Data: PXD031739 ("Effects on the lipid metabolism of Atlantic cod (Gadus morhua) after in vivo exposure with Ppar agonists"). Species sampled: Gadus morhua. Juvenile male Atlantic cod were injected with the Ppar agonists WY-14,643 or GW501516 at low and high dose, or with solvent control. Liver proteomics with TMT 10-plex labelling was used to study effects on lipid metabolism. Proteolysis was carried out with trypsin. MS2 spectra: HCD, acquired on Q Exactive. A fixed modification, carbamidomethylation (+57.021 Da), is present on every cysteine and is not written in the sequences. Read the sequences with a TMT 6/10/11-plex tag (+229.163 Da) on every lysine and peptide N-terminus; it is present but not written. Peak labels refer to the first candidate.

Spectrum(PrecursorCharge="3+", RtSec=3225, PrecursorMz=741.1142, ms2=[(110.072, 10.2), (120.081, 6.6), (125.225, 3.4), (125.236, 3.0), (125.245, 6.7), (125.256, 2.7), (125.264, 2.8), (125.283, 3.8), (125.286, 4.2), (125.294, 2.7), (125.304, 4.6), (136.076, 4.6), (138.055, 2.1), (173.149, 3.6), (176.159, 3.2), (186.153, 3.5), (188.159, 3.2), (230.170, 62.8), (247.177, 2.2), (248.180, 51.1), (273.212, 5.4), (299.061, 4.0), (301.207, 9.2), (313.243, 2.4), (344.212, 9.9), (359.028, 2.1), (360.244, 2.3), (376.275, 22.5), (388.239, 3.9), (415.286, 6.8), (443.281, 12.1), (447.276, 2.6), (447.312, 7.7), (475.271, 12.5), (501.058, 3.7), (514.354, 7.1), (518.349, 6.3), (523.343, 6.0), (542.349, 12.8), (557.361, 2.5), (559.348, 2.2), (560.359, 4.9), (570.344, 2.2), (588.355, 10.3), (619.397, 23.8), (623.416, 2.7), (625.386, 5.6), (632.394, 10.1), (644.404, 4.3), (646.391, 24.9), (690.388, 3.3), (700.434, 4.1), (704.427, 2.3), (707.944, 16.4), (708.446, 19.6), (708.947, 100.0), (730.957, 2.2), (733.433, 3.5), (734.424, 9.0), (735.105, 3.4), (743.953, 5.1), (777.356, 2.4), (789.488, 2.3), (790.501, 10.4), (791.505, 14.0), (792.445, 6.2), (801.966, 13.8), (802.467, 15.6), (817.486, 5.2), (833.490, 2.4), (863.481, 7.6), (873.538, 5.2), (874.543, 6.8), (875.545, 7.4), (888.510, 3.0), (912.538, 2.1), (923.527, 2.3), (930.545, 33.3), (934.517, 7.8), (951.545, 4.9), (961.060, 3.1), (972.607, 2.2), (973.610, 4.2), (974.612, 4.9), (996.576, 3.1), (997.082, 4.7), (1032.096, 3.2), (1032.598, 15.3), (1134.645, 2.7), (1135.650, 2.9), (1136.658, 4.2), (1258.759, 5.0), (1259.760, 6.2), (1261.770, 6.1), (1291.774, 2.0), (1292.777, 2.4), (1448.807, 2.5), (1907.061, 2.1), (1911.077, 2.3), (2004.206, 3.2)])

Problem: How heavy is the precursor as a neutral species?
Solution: It is 2220.321 Da, since (m/z − 1.00728) × 3 gives that value.

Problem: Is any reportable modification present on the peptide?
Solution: Negative.

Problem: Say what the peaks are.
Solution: 376.275 -> y1 +K, 447.312 -> y2 +A, 518.349 -> y3 +A, 619.397 -> y4 +T, 734.424 -> y5 +D, 833.490 -> y6 +V, 930.545 -> y7 +P, 644.404 -> y8^2+ +K, 743.953 -> y11^2+ +GAA, 817.486 -> y12^2+ +F, 961.060 -> y15^2+ +SSI, 301.207 -> b1 +A, 388.239 -> b2 +S, 475.271 -> b3 +S, 588.355 -> b4 +I, 792.445 -> b6 +FG, 863.481 -> b7 +A, 934.517 -> b8 +A, 1291.774 -> b9 +K, 646.391 -> b9^2+, 801.966 -> b12^2+ +PVD, 923.527 -> b15^2+ +TAA, 912.538 -> y7-H2O, 570.344 -> b4-H2O, 273.212 -> a1, 360.244 -> a2, 447.276 -> a3, 560.359 -> a4, 735.105 -> p-H2O^3+, 557.361 -> int GAAK, 120.081 -> immonium F, 230.170 -> cleaved tag, 802.467 -> b12^2+ isotope, 1292.777 -> b9 isotope

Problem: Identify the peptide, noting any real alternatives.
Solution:
  ASSIFGAAKPVDTAAK - 0.90

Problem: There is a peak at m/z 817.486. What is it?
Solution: m/z 817.486, ion y12^2+, the last 12 residues (FGAAKPVDTAAK), charge 2+.

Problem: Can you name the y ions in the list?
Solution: y1, y2, y3, y4, y5, y6, y7, y8, y11, y12 and y15.

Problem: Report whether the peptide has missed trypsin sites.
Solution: Count: 0.